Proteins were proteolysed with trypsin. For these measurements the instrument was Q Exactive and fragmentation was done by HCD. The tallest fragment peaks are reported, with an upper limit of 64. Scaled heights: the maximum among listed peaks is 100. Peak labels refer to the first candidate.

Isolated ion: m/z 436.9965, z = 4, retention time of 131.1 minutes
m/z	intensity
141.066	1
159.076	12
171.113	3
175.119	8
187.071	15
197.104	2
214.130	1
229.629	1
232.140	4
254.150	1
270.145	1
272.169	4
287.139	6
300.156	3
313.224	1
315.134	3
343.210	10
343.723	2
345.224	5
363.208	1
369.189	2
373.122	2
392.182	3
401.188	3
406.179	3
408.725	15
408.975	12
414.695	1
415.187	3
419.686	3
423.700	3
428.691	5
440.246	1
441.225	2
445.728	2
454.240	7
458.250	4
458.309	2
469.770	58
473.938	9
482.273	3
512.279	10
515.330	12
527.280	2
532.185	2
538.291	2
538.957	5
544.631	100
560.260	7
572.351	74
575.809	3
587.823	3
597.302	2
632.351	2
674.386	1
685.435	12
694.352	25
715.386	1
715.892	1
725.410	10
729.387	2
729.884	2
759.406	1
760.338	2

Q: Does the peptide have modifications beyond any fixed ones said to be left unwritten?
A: None.

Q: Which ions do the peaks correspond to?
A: {"y1 +R": 175.119, "y3 +PW": 458.250, "y3++": 229.629, "y6 +PAV": 725.410, "y6++": 363.208, "y8++ +GR": 469.770, "y9++ +D": 527.280, "y10++ +P": 575.809, "y11++ +L": 632.351, "y12+++ +R": 473.938, "y13+++ +D": 512.279, "y14+++ +P": 544.631, "y14++++": 408.725, "b4": 482.273, "y3-NH3": 441.225, "y13-NH3++": 759.406, "internal-AV": 171.113, "internal-GR": 214.130, "internal-PDR": 369.189, "internal-PDRLPD": 694.352, "y14++++ iso1": 408.975}

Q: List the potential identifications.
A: IPDRLPDGRPAVPWR, 0.99
Probable co-eluting peptide: DAIGGLIGR [z=2] - b2 187.071, y2 232.140, b3 300.156, y3 345.224, y4 458.309, y5 515.330, y6 572.351, y7 685.435